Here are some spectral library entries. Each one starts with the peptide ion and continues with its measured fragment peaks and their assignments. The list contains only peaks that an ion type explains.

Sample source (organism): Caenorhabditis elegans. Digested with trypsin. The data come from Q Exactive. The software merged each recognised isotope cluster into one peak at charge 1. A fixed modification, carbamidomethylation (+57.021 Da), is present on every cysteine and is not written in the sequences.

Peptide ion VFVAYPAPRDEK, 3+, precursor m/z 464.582
143.118	37	internal VA-CO
147.113	69	y(1)
171.113	61	internal VA
219.149	488	a(2)
247.144	263	b(2)
258.146	77	y(2)-H2O
276.156	46	y(2)
318.181	43	internal FVA
488.249	86	y(8)++
537.276	47	internal PAPRD
644.334	67	y(5)
715.374	27	y(6)
812.426	999	y(7)
975.482	35	y(8)
1046.511	31	y(9)
Est. probability: 99%

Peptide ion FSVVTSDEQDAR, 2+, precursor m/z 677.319
175.119	188	y(1)
235.106	164	b(2)
246.156	377	y(2)
316.166	574	b(3)-H2O
334.177	164	b(3)
733.305	169	y(6)
820.342	344	y(7)
921.390	999	y(8)
1020.465	446	y(9)
Est. probability: 99%